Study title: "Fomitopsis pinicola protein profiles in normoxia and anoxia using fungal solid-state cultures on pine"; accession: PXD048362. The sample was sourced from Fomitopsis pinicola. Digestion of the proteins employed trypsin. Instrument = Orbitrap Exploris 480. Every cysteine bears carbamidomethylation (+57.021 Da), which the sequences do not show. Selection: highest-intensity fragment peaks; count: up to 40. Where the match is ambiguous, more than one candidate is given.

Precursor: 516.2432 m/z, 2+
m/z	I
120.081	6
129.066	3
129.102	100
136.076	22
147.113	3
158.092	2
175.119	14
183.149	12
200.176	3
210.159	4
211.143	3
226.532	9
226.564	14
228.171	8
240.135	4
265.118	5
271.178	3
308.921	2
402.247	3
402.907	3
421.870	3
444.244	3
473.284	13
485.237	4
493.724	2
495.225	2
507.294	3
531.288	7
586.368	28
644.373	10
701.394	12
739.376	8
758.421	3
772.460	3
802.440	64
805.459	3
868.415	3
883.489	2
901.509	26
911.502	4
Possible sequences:
  YENSSYLR [0.90]
PTMs: none; Calculated mass: 1030.4720 Da; Precursor mass error: -0.1 ppm; Explained intensity: 14%; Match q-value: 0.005
Interpreted peaks: 175.119 -> y1 | 739.376 -> y6 | 868.415 -> y7 | 158.092 -> y1-NH3 | 271.178 -> y2-NH3 | 265.118 -> a2 | 136.076 -> imm. Y
Probable second peptide in the scan: KVTDIGQLR (2+, m/z 515.31): 228.171 -> b2 | 444.244 -> b4 | 473.284 -> y4 | 586.368 -> y5 | 701.394 -> y6 | 802.440 -> y7 | 901.509 -> y8